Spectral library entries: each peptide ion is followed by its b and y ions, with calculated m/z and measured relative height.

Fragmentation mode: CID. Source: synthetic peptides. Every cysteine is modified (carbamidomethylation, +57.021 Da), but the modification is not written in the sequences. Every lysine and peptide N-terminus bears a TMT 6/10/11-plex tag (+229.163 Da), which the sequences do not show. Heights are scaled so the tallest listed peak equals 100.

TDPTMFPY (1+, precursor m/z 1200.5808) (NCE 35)
446.245 = 36.0 (b2)
644.345 = 7.0 (b4)
755.343 = 4.0 (y6)
775.386 = 37.0 (b5)
922.454 = 100.0 (b6)
1019.507 = 27.0 (b7)

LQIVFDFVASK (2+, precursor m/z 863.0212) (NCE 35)
343.254 = 19.0 (b1)
376.276 = 21.0 (y1)
463.308 = 22.0 (y2)
471.313 = 56.0 (b2)
534.345 = 42.0 (y3)
584.397 = 50.0 (b3)
633.413 = 15.0 (y4)
683.465 = 48.0 (b4)
691.898 = 2.0 (y10++)
780.482 = 100.0 (y5)
830.534 = 43.0 (b5)
895.509 = 28.0 (y6)
945.561 = 100.0 (b6)
1042.577 = 56.0 (y7)
1092.629 = 17.0 (b7)
1141.646 = 44.0 (y8)
1191.698 = 20.0 (b8)
1254.729 = 17.0 (y9)
1262.735 = 17.0 (b9)
1349.767 = 7.0 (b10)
1382.788 = 17.0 (y10)

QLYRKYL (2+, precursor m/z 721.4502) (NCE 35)
358.229 = 36.0 (b1)
471.313 = 24.0 (b2)
486.297 = 4.0 (y5++)
542.839 = 16.0 (y6++)
574.371 = 68.0 (b5++)
634.376 = 56.0 (b3)
652.423 = 40.0 (y3)
655.903 = 100.0 (b6++)
790.477 = 20.0 (b4)
808.524 = 8.0 (y4)
971.588 = 24.0 (y5)
1084.672 = 28.0 (y6)

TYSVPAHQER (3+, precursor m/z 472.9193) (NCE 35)
175.119 = 6.0 (y1)
285.143 = 13.0 (y4++)
304.162 = 2.0 (y2)
320.662 = 2.0 (y5++)
369.188 = 100.0 (y6++)
418.722 = 3.0 (y7++)
432.220 = 10.0 (y3)
462.238 = 2.0 (y8++)
493.269 = 5.0 (b7++)
494.281 = 2.0 (b2)
557.298 = 3.0 (b8++)
569.279 = 15.0 (y4)
581.313 = 23.0 (b3)
621.819 = 10.0 (b9++)
640.316 = 9.0 (y5)
680.382 = 42.0 (b4)
737.369 = 27.0 (y6)
848.472 = 4.0 (b6)

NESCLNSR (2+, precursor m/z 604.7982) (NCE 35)
175.119 = 5.0 (y1)
245.143 = 8.0 (y4++)
262.151 = 32.0 (y2)
325.158 = 8.0 (y5++)
344.213 = 26.0 (b1)
376.194 = 11.0 (y3)
433.195 = 2.0 (y7++)
473.256 = 63.0 (b2)
489.278 = 21.0 (y4)
560.288 = 67.0 (b3)
649.309 = 20.0 (y5)
720.318 = 49.0 (b4)
736.341 = 100.0 (y6)
833.402 = 48.0 (b5)
865.383 = 60.0 (y7)
947.445 = 38.0 (b6)
1034.477 = 27.0 (b7)

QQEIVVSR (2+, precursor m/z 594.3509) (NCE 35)
175.119 = 22.0 (y1)
230.648 = 25.0 (y4++)
262.151 = 8.0 (y2)
287.190 = 3.0 (y5++)
358.229 = 46.0 (b1)
361.219 = 8.0 (y3)
460.288 = 15.0 (y4)
486.287 = 21.0 (b2)
573.372 = 73.0 (y5)
615.330 = 83.0 (b3)
702.414 = 18.0 (y6)
728.414 = 81.0 (b4)
827.482 = 100.0 (b5)
830.473 = 67.0 (y7)
926.551 = 73.0 (b6)
1013.583 = 67.0 (b7)